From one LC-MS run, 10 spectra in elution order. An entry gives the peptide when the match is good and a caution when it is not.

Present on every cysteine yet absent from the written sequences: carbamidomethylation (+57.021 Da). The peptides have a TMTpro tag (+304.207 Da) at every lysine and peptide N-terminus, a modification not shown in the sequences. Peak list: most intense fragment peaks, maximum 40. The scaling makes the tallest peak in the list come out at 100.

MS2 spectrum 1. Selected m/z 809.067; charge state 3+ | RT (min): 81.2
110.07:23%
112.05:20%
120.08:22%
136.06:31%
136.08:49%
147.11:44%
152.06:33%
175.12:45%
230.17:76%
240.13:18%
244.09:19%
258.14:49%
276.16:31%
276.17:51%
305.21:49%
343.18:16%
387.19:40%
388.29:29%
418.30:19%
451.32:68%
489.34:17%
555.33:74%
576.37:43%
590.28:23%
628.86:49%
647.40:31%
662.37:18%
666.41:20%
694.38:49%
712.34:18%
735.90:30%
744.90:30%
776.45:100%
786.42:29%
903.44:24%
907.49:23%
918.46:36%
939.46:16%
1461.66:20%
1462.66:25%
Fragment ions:
- 175.12: y1
- 276.17: y2
- 418.30: b1
- 489.34: b2
- 576.37: b3
- 647.40: b4
- 776.45: b5
- 907.49: b6
- 712.34: y6-CH4SO
- 939.46: y8-CH4SO
- 387.19: internal GSEL
- 110.07: H immonium
- 305.21: whole tag
Candidates, best first:
* LASAEMQGSELQVTM[Oxidation]HDTR with an M+1 precursor, probability 85%
Elemental formula: C93[13C]7H167N27[15N]2O36S2
Protein's organism: Homo sapiens

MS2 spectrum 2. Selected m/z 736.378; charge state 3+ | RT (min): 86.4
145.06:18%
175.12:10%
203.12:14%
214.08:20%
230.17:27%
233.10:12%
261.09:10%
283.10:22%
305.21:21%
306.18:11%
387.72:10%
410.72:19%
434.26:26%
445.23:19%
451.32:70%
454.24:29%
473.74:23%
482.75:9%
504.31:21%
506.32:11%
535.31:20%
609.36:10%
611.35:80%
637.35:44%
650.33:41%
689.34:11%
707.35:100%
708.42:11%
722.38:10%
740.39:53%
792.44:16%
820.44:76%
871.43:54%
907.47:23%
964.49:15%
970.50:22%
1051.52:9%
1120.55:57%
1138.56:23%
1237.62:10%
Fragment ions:
- 451.32: y1
- 611.35: y2
- 306.18: y2++
- 740.39: y3
- 871.43: y4
- 970.50: y5
- 434.26: b1
- 535.31: b2
- 650.33: b3
- 707.35: b4
- 820.44: b5
- 907.47: b6
- 964.49: b7
- 1051.52: b8
- 1138.56: b9
- 1237.62: b10
- 722.38: y3-H2O
- 689.34: b4-H2O
- 1120.55: b9-H2O
- 792.44: a5
- 145.06: internal SG
- 233.10: internal ME-CO
- 261.09: internal ME
- 305.21: whole tag
Candidates, best first:
* ETN[Deamidated]GLSGSSVVMECK, probability 99%
Elemental formula: C79[13C]14H157N19[15N]4O33S2
Protein's organism: Homo sapiens

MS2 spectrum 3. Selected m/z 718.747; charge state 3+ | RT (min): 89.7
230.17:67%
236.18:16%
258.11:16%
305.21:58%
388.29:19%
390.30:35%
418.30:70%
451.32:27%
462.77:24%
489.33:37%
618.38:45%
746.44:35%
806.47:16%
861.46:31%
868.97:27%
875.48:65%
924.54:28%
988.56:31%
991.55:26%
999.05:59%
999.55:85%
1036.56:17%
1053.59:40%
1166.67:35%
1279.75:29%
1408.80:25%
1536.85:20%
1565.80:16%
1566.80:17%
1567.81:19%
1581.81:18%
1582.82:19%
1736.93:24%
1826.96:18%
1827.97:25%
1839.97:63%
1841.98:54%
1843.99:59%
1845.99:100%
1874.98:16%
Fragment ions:
- 451.32: y1
- 1279.75: y9
- 1408.80: y10
- 1536.85: y12
- 489.33: b2
- 618.38: b3
- 746.44: b5
- 875.48: b6
- 305.21: whole tag
Candidates, best first:
* AIEGAQ[Deamidated]RAAAMARTK, probability 40%

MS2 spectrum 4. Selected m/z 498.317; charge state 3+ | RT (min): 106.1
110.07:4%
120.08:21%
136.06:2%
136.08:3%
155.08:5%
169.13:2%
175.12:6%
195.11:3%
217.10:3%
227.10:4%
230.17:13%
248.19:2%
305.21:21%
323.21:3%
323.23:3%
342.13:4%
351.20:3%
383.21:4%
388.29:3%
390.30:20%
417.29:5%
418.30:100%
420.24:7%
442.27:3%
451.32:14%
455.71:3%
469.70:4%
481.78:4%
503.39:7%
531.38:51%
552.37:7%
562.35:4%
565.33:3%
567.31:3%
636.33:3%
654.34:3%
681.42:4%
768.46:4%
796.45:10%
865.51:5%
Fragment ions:
- 451.32: y1
- 552.37: y2
- 768.46: y4
- 865.51: y5
- 481.78: y6++
- 418.30: b1
- 531.38: b2
- 681.42: y3-H2O
- 390.30: a1
- 503.39: a2
- 195.11: internal PP
- 217.10: internal S[Dehydrated]F
- 120.08: F immonium
- 305.21: whole tag
Candidates, best first:
* LIPPS[Dehydrated]FTK, probability 70%
* LIPPSFT[Dehydrated]K, probability 5%
* IIPPSFT[Dehydrated]K, probability 5%

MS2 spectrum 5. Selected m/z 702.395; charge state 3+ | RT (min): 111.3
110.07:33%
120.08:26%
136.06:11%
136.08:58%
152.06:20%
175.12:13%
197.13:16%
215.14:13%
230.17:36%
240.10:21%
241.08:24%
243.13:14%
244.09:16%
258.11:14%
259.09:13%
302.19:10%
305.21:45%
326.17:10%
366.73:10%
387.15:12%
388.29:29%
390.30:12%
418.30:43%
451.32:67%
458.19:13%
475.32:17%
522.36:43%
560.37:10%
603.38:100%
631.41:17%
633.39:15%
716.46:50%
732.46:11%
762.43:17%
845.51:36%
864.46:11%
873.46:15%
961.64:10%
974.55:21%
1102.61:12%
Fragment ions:
- 451.32: y1
- 522.36: y2
- 418.30: b1
- 475.32: b2
- 603.38: b3
- 716.46: b4
- 845.51: b5
- 974.55: b6
- 1102.61: b7
- 633.39: y3-H2O
- 762.43: y4-NH3
- 873.46: y5-NH3
- 390.30: a1
- 215.14: internal LE-CO
- 240.10: internal E[Dehydrated]Q
- 241.08: internal EE-H2O
- 243.13: internal LE
- 258.11: internal EQ
- 259.09: internal EE
- 387.15: internal EEQ
- 305.21: whole tag
Candidates, best first:
* IGQLEEQLE[Dehydrated]QEAK, probability 75%
* IGQLEEQLEQE[Dehydrated]AK, probability 15%
Protein's organism: Homo sapiens

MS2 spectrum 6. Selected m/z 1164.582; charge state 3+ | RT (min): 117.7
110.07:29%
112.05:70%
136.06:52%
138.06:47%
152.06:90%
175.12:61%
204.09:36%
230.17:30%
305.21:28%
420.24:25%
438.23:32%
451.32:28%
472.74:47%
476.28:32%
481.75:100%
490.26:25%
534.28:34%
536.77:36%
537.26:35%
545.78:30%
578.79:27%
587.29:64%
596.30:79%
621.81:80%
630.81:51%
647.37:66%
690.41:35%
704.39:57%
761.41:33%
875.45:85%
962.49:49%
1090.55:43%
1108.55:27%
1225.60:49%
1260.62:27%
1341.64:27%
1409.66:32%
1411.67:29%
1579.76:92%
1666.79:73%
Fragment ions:
- 175.12: y1
- 476.28: y4
- 690.41: y6
- 1225.60: y10
- 1411.67: y12
- 1579.76: y14
- 1666.79: y15
- 420.24: b1
- 534.28: b2
- 647.37: b3
- 704.39: b4
- 761.41: b5
- 875.45: b6
- 962.49: b7
- 1090.55: b8
- 1260.62: b10-H2O
- 305.21: whole tag
Candidates, best first:
* DNLGGNSQTSM[Oxidation]IATISPAADNYEETLSTLR with an M+2 precursor, probability 85%
Elemental formula: C139[13C]7H238N38[15N]2O56S
Protein's organism: Homo sapiens

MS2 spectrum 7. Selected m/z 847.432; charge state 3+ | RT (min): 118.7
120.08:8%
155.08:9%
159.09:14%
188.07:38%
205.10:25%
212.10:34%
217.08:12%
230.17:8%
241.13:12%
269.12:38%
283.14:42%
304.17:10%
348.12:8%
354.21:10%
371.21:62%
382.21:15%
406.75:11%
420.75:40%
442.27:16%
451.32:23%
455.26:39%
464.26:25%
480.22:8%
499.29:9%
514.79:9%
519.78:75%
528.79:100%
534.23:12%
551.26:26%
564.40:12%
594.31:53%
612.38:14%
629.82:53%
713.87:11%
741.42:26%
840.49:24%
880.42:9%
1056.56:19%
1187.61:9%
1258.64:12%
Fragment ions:
- 205.10: y1
- 304.17: y2
- 442.27: b1
- 499.29: b2
- 612.38: b3
- 741.42: b4
- 371.21: b4++
- 840.49: b5
- 420.75: b5++
- 464.26: b6++
- 1056.56: b7
- 528.79: b7++
- 1187.61: b8
- 594.31: b8++
- 1258.64: b9
- 629.82: b9++
- 455.26: b6-H2O++
- 519.78: b7-H2O++
- 713.87: b11-H2O++
- 155.08: internal PG
- 212.10: internal NP
- 217.08: internal SE
- 269.12: internal PGN
- 283.14: internal PNA
- 348.12: internal SEM
- 382.21: internal LPGN
- 480.22: internal PGNPN
- 551.26: internal PGNPNA
- 159.09: W immonium
Candidates, best first:
* HGLEVSEMAVSELPGNPNAVW, probability 99%
Elemental formula: C106[13C]7H175N27[15N]2O35S
Protein's organism: Homo sapiens

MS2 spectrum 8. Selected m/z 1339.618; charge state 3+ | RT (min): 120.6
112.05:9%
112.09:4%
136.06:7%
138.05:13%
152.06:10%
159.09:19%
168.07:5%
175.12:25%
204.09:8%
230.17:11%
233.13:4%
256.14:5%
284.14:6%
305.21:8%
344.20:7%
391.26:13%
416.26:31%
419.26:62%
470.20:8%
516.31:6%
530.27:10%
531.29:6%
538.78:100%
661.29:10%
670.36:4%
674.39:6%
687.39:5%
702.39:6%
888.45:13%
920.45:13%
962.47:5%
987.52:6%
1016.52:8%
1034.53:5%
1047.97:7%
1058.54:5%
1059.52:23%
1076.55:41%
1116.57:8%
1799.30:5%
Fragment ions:
- 175.12: y1
- 416.26: y3
- 531.29: y4
- 687.39: y5
- 344.20: y5++
- 1076.55: y8
- 538.78: y8++
- 1047.97: y17++
- 419.26: b1
- 516.31: b2
- 702.39: b3
- 888.45: b5
- 987.52: b6
- 1116.57: b7
- 670.36: y5-NH3
- 962.47: y7-NH3
- 1058.54: y8-H2O
- 1059.52: y8-NH3
- 530.27: y8-NH3++
- 391.26: a1
- 674.39: a3
- 256.14: internal PW-CO
- 284.14: internal PW
- 470.20: internal PWGE
- 661.29: internal PYERD
- 112.09: R-NH3 immonium
- 159.09: W immonium
- 305.21: whole tag
Candidates, best first:
* NPWGEVEWTGAWSDSSSEWNNVDPYERDQLR with an M+3 precursor, probability 90%
Elemental formula: C171[13C]7H250N46[15N]2O59
Protein's organism: Homo sapiens

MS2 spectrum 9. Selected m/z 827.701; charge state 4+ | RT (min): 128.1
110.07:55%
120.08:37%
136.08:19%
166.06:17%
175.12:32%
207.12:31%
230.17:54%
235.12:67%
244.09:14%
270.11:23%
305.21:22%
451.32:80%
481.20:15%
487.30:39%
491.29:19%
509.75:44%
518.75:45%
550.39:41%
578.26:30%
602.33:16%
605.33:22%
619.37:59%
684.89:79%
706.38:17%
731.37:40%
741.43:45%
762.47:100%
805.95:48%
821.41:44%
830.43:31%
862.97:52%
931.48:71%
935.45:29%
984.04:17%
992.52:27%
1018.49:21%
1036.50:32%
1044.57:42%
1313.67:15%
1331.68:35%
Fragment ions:
- 451.32: y1
- 550.39: y2
- 762.47: y4
- 992.52: y6
- 619.37: b5++
- 684.89: b6++
- 741.43: b7++
- 805.95: b8++
- 862.97: b9++
- 984.04: b11++
- 481.20: internal HIDD
- 578.26: internal PHIDD
- 110.07: H immonium
- 305.21: whole tag
Candidates, best first:
* KELEEMIENLEPHIDDPDVK with an M+2 precursor, probability 99%
Elemental formula: C127[13C]21H240N28[15N]6O47S
Protein's organism: Homo sapiens

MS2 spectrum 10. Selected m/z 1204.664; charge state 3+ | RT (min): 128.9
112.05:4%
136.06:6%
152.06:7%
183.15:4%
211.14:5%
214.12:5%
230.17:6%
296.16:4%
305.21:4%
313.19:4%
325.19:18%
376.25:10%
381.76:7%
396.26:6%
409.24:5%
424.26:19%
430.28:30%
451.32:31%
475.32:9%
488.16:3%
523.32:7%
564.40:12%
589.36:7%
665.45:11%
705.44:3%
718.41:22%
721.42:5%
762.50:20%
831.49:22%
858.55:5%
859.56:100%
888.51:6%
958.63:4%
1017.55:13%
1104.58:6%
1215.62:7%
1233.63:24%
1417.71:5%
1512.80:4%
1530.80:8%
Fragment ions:
- 451.32: y1
- 564.40: y2
- 665.45: y3
- 762.50: y4
- 381.76: y4++
- 859.56: y5
- 430.28: y5++
- 958.63: y6
- 376.25: b1
- 475.32: b2
- 589.36: b3
- 718.41: b4
- 831.49: b5
- 888.51: b6
- 1017.55: b7
- 1104.58: b8
- 1233.63: b9
- 1417.71: b11
- 1530.80: b12
- 1215.62: b9-H2O
- 1512.80: b12-H2O
- 183.15: internal LP-CO
- 211.14: internal LP
- 214.12: internal VN
- 296.16: internal PPT
- 313.19: internal NVV
- 325.19: internal PLN
- 409.24: internal PPTI
- 424.26: internal PLNV
- 488.16: internal QDDE
- 523.32: internal PLNVV
- 305.21: whole tag
Candidates, best first:
* AVNEIGESEPSLPLNVVIQDDEVPPTIK with an M+1 precursor, probability 98%
Elemental formula: C148[13C]14H266N34[15N]4O53
Protein's organism: Homo sapiens

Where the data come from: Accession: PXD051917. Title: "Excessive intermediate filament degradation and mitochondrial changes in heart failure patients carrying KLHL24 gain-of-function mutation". Source species: Homo sapiens. Protease for the digest: trypsin. Acquisition: HCD on Orbitrap Exploris 480.